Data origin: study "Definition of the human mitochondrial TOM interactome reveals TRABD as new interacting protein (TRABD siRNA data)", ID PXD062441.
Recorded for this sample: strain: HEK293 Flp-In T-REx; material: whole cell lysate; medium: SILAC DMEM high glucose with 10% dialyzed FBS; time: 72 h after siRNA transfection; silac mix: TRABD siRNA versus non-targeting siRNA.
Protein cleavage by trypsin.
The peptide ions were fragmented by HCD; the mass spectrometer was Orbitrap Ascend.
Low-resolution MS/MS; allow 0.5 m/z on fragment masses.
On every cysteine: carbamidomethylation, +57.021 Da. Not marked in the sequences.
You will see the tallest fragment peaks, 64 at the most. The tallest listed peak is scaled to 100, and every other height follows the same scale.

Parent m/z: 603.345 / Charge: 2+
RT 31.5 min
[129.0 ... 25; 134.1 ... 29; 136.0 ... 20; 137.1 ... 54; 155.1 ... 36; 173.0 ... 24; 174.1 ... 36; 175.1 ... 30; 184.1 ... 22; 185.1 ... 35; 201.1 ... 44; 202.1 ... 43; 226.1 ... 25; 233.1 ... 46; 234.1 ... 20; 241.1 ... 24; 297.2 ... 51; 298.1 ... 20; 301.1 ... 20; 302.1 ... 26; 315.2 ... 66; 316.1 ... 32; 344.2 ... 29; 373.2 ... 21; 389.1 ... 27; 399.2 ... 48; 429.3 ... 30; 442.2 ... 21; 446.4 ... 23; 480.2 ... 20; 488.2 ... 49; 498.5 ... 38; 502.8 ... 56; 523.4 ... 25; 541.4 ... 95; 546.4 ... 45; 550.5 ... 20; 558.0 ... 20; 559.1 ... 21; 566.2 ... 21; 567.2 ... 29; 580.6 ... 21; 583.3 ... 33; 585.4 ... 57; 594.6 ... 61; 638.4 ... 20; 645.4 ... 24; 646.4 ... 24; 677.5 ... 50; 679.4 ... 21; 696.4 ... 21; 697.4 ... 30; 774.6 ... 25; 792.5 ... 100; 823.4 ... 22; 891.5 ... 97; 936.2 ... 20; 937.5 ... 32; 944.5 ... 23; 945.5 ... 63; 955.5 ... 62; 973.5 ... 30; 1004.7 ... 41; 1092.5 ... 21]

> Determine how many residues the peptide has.
Its length is 11 residues.

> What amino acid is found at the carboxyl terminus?
The residue is lysine (K).

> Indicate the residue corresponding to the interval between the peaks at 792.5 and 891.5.
The two peaks differ by 99.0; this matches valine (V), residue mass 99.1.

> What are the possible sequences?
* NSLVDK(+8)PFAAK(+8) (99%)

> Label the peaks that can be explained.
- 792.5: y7
- 891.5: y8
- 541.4: y5
- 315.2: b3
- 594.6: parent-H2O^2
- 502.8: y9^2
- 137.1: y1-H2O
- 297.2: y3 or b3-H2O
- 677.5: y6
- 546.4: y10^2
- 1004.7: y9
- 155.1: y1
- 174.1: a2
- 185.1: b2-NH3
- 226.1: y2
- 523.4: y5-H2O
- 446.4: y8^2 or b8-H2O^2
- 184.1: b2-H2O